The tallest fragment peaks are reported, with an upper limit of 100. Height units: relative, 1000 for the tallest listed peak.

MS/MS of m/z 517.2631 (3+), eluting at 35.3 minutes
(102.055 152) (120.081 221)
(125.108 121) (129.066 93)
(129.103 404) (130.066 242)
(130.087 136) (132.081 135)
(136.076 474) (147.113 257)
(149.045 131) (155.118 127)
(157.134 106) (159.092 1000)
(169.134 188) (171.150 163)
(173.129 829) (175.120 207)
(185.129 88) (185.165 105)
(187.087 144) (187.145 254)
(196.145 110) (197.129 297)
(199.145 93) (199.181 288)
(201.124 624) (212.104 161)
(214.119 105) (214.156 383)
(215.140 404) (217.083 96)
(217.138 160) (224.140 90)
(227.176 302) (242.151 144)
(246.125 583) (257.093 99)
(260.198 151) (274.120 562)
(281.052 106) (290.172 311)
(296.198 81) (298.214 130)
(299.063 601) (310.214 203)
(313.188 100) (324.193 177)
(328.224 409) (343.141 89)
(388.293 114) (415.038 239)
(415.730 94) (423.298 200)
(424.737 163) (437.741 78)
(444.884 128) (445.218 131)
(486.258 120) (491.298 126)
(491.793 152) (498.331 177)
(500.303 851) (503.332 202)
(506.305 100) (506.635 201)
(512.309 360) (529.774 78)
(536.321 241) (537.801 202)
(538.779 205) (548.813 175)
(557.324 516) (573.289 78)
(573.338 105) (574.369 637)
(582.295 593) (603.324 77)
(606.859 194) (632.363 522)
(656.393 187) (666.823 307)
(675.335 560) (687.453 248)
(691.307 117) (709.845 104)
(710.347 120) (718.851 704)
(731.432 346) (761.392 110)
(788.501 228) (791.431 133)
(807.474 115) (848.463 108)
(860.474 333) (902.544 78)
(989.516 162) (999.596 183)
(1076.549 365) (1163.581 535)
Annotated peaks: 147.11 -> y1, 260.20 -> y2, 388.29 -> y3, 632.36 -> y5, 731.43 -> y6, 860.47 -> y7, 989.52 -> y8, 1076.55 -> y9, 538.78 -> y9^2+, 1163.58 -> y10, 582.30 -> y10^2+, 675.34 -> y11^2+, 718.85 -> y12^2+, 201.12 -> b2, 129.10 -> y1-H2O, 130.09 -> y1-NH3, 486.26 -> y8-H2O^2+, 529.77 -> y9-H2O^2+, 573.29 -> y10-H2O^2+, 666.82 -> y11-NH3^2+, 709.85 -> y12-H2O^2+, 173.13 -> a2, 102.06 -> imm(E), 159.09 -> imm(W), 710.35 -> y12-H2O^2+ iso1
ID: LSWSSEEVDEKLK
ID confidence: almost certain
Lower-ranked matches: none
Calculated monoisotopic mass: 1548.7672 Da
Share of listed intensity explained: 36%
Bond coverage: 11 of 12
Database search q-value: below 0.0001
Order not shown by the fragments: D9-E10

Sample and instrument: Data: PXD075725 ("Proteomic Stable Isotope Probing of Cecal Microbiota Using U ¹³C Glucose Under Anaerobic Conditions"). Proteomic stable isotope probing was used to identify active members of mouse cecal microbiota that assimilate carbon from glucose. Cecal microbiota were incubated anaerobically in deoxygenated M9 medium with 100% U-13C glucose, and proteins were analysed by metaproteomics to measure 13C incorporation. The sample: organism: mouse cecal microbiota; treatment: 100% U-13C glucose labelling; medium: deoxygenated M9 medium with 0.3 g/L sodium thioglycolate; setting: anaerobic incubation. Proteolysis was carried out with trypsin. The spectra come from Orbitrap Fusion Lumos, and fragmentation was by HCD.